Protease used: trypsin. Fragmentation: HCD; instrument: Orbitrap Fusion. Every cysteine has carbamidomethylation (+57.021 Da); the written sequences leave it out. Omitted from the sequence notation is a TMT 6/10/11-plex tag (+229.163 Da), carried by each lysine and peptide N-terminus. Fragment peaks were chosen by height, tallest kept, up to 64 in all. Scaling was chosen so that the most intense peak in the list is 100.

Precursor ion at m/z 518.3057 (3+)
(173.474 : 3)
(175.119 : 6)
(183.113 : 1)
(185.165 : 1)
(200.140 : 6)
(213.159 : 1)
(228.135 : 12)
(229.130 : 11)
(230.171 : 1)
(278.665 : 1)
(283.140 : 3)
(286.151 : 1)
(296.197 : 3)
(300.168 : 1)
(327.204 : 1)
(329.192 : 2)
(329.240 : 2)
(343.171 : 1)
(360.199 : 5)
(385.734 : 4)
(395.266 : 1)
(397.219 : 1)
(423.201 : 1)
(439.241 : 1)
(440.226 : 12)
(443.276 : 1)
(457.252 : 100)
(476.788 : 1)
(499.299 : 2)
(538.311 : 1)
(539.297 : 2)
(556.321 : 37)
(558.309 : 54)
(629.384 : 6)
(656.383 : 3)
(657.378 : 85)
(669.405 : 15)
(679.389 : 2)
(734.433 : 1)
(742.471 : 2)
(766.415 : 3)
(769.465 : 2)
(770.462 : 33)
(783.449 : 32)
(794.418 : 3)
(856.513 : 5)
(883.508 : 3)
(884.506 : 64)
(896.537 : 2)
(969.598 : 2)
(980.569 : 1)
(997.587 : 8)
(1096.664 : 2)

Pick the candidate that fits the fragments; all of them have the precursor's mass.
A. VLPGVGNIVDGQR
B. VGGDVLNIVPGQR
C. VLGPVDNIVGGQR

Selected: B, VGGDVLNIVPGQR. The b and y ion matches total 3 for A, 16 for B and 4 for C.

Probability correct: 0.99
Identified fragments: y1 (175.119), int VL-CO (185.165), int LN-CO (200.140), int VL (213.159), int LN (228.135), y4++ (229.130), whole tag (230.171), y5++ (278.665), int PGQ (283.140), y2-NH3 (286.151), int VLN (327.204), b1 (329.240), y3-NH3 (343.171), y3 (360.199), y4-H2O (439.241), y4-NH3 (440.226), y4 (457.252), y5-NH3 (539.297), y5 (556.321), b4 (558.309), a5 (629.384), b5 (657.378), y6 (669.405), a6 (742.471), y7-NH3 (766.415), b6 (770.462), y7 (783.449), a7 (856.513), b7 (884.506), y8 (896.537), a8 (969.598), b8-NH3 (980.569), b8 (997.587), b9 (1096.664)